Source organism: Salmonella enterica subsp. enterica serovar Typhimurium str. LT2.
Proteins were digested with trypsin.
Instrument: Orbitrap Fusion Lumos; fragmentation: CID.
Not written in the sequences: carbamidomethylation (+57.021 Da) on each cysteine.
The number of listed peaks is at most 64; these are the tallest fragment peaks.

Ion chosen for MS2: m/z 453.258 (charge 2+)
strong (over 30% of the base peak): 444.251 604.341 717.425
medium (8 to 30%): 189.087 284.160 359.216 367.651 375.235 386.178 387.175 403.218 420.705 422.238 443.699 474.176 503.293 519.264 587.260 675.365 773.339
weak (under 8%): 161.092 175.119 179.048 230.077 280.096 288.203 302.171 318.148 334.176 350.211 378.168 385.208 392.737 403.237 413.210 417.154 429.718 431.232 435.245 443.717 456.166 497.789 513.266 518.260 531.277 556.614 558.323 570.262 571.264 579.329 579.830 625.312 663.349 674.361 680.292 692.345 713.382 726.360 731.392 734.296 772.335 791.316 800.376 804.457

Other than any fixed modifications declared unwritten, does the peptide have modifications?
No, none.

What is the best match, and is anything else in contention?
1. TSLTQSLR 99%

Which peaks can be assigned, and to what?
a2 161.09; y1 175.12; b2 189.09; b3-H2O 284.16; y2 288.20; b3 302.17; y6-H2O²⁺ 350.21; y6²⁺ 359.22; y3 375.24; b4-H2O 385.21; b4 403.22; precursor-H2O²⁺ 444.25; y4 503.29; b5-H2O 513.27; b5 531.28; y5 604.34; b7-H2O 713.38; y6 717.43; b7 731.39; y7 804.46